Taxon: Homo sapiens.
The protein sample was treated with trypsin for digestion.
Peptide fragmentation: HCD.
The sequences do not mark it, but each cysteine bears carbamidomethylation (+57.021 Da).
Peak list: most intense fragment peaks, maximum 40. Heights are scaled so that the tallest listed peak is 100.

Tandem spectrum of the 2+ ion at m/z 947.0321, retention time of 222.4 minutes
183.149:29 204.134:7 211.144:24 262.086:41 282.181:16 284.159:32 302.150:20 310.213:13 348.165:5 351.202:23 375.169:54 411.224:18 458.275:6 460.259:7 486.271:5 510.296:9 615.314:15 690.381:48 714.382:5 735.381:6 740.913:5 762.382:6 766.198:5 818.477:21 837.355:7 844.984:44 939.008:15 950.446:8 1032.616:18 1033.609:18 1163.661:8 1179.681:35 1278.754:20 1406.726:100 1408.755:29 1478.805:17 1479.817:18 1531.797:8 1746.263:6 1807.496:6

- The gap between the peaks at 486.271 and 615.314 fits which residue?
  The peaks are 129.043 apart, matching glutamate (E) with residue mass 129.043.

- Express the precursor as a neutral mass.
  A neutral mass of 1892.050 Da follows from (m/z − 1.00728) × 2.

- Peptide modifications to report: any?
  Modifications to report: none.

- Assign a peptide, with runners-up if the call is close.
  GFPIAEVFTLKPLEFGK, confident, 99%

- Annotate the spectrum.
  {"y2": 204.134, "internal-PIA": 282.181, "b3": 302.150, "y3": 351.202, "internal-PIAE": 411.224, "a5": 458.275, "b5": 486.271, "internal-PIAEV": 510.296, "b6": 615.314, "y6": 690.381, "b7": 714.382, "y7": 818.477, "y15^2": 844.984, "y9": 1032.616, "y10": 1179.681, "y11": 1278.754}

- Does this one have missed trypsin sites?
  No missed sites.

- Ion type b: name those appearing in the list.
  b3, b5, b6 and b7.

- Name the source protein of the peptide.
  HLA class II histocompatibility antigen, DM alpha chain (HLA-DMA, P28067), residues 125 to 141.

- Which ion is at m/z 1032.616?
  m/z: 1032.616 | Ion: y9 | Description: the last 9 residues (TLKPLEFGK), charge 1+